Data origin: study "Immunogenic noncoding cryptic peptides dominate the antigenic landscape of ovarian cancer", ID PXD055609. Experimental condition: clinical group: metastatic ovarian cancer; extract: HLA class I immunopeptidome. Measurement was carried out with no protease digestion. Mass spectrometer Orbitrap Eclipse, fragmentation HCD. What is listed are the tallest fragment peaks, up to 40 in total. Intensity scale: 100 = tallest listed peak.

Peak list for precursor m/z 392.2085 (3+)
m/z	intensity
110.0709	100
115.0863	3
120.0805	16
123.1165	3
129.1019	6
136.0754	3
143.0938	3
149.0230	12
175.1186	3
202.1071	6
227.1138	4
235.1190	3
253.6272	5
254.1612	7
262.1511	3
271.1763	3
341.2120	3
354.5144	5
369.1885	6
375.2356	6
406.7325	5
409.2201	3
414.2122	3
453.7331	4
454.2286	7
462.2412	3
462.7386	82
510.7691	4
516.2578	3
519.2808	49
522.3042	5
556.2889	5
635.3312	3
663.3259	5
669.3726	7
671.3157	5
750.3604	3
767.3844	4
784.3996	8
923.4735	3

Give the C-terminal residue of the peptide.
L/I, that is, leucine or isoleucine.

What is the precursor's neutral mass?
Using (m/z − 1.00728) × 3, the mass is 1173.604 Da.

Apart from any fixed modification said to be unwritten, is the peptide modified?
No, none.

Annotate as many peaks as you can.
y(3) (375.2356) | y(4) (522.3042) | y(5) (669.3726) | y(6) (784.3996) | y(8)(2+) (519.2808) | b(2) (235.1190) | b(4)(2+) (253.6272) | y(2)-17 (271.1763) | y(7)-17 (923.4735) | y(7)-17(2+) (462.2412) | y(8)-17(2+) (510.7691) | int PR (254.1612) | int PRD (369.1885) | int PRDF (516.2578) | int PRDFF (663.3259) | int PRDFFS (750.3604) | immonium H (110.0709) | immonium F (120.0805)

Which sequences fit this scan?
HPRDFFSRL - 0.99

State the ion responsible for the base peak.
The signal at m/z 110.0709 corresponds to immonium H, namely the immonium ion of histidine.